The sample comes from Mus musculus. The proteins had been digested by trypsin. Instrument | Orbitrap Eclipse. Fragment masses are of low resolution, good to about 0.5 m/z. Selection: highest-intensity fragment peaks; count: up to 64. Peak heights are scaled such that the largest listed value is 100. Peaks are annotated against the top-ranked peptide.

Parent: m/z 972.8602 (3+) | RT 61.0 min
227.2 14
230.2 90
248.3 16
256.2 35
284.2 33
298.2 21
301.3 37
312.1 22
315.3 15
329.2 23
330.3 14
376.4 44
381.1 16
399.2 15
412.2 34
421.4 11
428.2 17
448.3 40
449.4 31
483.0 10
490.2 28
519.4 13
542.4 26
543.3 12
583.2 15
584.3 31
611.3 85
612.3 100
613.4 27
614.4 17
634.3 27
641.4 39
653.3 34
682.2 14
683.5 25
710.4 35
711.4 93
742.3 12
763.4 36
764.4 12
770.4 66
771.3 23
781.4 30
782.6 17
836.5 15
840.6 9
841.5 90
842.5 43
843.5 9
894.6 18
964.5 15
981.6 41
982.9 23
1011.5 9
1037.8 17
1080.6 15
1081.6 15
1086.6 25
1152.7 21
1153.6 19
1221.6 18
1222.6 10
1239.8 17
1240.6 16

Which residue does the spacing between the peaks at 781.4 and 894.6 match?
With a residue mass of 113.1, leucine or isoleucine (L/I) matches the gap of 113.2.

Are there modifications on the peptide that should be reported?
The answer is yes: a TMT 6/10/11-plex tag on the N-terminus and a TMT 6/10/11-plex tag on K22.

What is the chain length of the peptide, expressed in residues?
22 residues long.

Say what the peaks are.
  376.4 y1
  490.2 y2
  653.3 y3
  781.4 y4
  894.6 y5
  981.6 y6
  1080.6 y7
  329.2 b1
  428.2 b2
  542.4 b4
  641.4 b5
  770.4 b6
  841.5 b7
  1152.7 b10
  1239.8 b11
  763.4 y4-H2O
  964.5 y6-NH3
  611.3 b11-H2O^2+
  301.3 a1
  543.3 b4 isotope
  771.3 b6 isotope
  782.6 y4 isotope
  842.5 b7 isotope
  1153.6 b10 isotope
  1240.6 b11 isotope

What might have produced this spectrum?
[TMT6plex]-VVGGVEAPVDSWPWQVSIQYNK[TMT6plex] (confidence 0.99)

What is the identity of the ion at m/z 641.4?
The signal at m/z 641.4 is annotated b5: the first 5 residues (VVGGV), charge 1+.

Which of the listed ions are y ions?
y1, y2, y3, y4, y5, y6 and y7.